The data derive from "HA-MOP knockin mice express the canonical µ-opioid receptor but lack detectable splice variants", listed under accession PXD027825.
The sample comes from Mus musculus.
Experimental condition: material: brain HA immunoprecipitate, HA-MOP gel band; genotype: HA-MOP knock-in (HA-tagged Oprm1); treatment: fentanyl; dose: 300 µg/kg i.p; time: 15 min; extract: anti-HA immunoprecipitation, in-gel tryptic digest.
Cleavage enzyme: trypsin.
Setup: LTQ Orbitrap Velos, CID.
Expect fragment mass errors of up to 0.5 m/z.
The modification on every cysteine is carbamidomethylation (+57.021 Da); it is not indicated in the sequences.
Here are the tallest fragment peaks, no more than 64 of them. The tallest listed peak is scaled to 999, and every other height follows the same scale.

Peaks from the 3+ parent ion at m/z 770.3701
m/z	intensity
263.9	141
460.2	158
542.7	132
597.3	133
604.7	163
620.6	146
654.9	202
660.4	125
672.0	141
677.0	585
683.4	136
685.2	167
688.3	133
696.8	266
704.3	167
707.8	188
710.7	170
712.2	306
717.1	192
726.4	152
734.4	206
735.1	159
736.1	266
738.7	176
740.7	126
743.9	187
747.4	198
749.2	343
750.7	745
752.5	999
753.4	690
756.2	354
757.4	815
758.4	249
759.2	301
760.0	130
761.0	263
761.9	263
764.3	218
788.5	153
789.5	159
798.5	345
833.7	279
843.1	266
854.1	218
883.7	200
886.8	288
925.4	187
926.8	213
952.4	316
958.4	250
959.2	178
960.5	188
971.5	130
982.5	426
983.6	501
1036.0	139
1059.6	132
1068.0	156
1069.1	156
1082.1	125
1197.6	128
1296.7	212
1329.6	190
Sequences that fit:
1) RSSEPQLCPGNTPKPPGESDR | 99%
Modified residues: only the fixed ones
Chemical formula: C94H153N31O35S
Monoisotopic mass: 2308.0866 Da
Error: +0.8 ppm
Matched intensity: 23%
Protein: SH2 domain-containing protein 3C (Sh2d3c, Q9QZS8)
Measured neutral mass: 2308.088 Da
Peak labels:
m/z 660.4: y6
m/z 757.4: y7
m/z 982.5: y9
m/z 1197.6: y11
m/z 756.2: y14^2
m/z 925.4: y17^2
m/z 460.2: b4
m/z 685.2: b6
m/z 798.5: b7
m/z 958.4: b8
m/z 542.7: y10^2 or y15^3
m/z 1068.0: b20^2 or y20-H2O^2
m/z 758.4: y7 13C
m/z 959.2: b8 13C